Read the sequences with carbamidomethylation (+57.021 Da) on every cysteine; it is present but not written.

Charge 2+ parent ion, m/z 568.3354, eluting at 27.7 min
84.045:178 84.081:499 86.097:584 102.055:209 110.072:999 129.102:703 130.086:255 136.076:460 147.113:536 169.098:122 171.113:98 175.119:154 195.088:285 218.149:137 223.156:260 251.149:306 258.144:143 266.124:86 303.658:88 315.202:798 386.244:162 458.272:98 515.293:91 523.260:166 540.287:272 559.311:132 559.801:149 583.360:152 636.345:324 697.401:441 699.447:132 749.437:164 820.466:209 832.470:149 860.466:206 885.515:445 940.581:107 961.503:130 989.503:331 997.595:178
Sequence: HGASAVLLAPAK isolated at M+1
Confidence in the match: 90%
Chemical formula: C51H87N15O14; Calculated mass: 1133.6557 Da; Explained intensity: 60%; Neutral mass: 1134.656 Da (M+1 peak); Order not shown by the fragments: S4-V6
Matched peaks:
mz,ion
147.11,y1
218.15,y2
315.20,y3
386.24,y4
940.58,y10
997.60,y11
195.09,b2
266.12,b3
523.26,b6
636.35,b7
749.44,b8
820.47,b9
129.10,y1-H2O
130.09,y1-NH3
169.10,AP internal
171.11,AV internal
258.14,SAV internal
84.08,Imm-K-NH3
86.10,Imm-L/I
110.07,Imm-H

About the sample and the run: Organism of origin: Burkholderia sp. H5.7(2011). Recorded for this sample: strain: SRS-46; genome: SAMN08567954; material: cells; treatment: uranyl nitrate; dose: 1000 µM uranium; time: 1 day; medium: 4 M medium with 0.04% yeast extract. The protease used was trypsin. Spectrometer: Q Exactive.